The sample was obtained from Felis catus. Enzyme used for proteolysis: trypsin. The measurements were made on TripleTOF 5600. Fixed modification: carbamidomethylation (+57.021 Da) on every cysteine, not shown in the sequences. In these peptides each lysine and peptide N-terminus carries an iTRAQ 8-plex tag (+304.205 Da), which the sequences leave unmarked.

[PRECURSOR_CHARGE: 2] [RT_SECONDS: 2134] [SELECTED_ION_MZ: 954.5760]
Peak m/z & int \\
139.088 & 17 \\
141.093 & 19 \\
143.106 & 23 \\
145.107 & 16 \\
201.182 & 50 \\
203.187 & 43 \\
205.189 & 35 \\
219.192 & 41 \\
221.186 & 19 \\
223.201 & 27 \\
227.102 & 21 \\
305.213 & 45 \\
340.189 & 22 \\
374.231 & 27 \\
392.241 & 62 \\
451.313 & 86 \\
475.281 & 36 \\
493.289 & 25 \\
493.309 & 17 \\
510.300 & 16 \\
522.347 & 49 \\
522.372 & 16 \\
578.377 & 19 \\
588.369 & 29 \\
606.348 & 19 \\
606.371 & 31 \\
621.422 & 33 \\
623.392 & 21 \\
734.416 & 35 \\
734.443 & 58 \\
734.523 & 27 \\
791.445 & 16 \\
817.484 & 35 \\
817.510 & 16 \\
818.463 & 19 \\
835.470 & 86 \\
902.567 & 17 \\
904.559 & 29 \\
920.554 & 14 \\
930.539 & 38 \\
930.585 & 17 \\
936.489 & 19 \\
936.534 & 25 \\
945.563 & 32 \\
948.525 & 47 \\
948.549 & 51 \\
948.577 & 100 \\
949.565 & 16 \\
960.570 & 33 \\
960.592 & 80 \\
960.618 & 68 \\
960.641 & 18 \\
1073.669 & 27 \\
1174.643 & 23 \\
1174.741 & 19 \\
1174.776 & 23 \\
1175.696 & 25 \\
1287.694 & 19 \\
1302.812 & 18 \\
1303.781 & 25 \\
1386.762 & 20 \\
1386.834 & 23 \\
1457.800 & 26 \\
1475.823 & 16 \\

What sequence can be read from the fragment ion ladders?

At charge 2+, a precursor m/z of 954.5760 gives a neutral mass of 1907.137 Da.

y ions in order from the C-terminus, measured from water plus a proton (19.018):
y1 451.313: +432.295 = K(+304.21)
y2 522.347: +71.034 = A
y3 621.422: +99.075 = V
y? 960.592: +339.170 = a gap of unknown composition
y? 1073.669: +113.077 = L/I
From the final y ion to the full peptide (MH+): 834.48 = a gap of unknown composition

b series (read from the N-terminus; start 1.007, a proton):
b1 392.241: +391.234 = S with the terminal +304.21
b2 493.289: +101.048 = T
b3 606.371: +113.082 = L/I
b4 734.443: +128.072 = Q
b6 948.577: +214.134 = a gap consistent with L/I + T
b? 1386.834: +438.257 = a gap of unknown composition
How far from the last b ion to MH+ minus water? 503.30 = a gap of unknown composition

Across the two ladders, b 734.443 to the complement of y 1073.669: 101.04 = T

Reading, N- to C-terminus: STLQTL{339.170}VAK (unresolved stretches are given as masses). L = Leu or Ile.

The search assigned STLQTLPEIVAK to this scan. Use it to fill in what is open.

339.170: PEI, 339.179 by calculation
Its calculated mass is 1907.155 Da, and the precursor gives 1907.137.

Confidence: high
Marked peaks:
y1+: 451.313
y2+: 522.347
y3+: 621.422
y6+: 960.592
y7+: 1073.669
y8+: 1174.741
y9+: 1302.812
b1+: 392.241
b2+: 493.289
b3+: 606.371
b4+: 734.443
b5+: 835.470
b6+: 948.577
b8+: 1174.643
b10+: 1386.834
b2-H2O+: 475.281
b3-H2O+: 588.369
b5-H2O+: 817.484
b5-NH3+: 818.463
b6-H2O+: 930.539
a3+: 578.377
precursor-H2O++: 945.563
internal PE: 227.102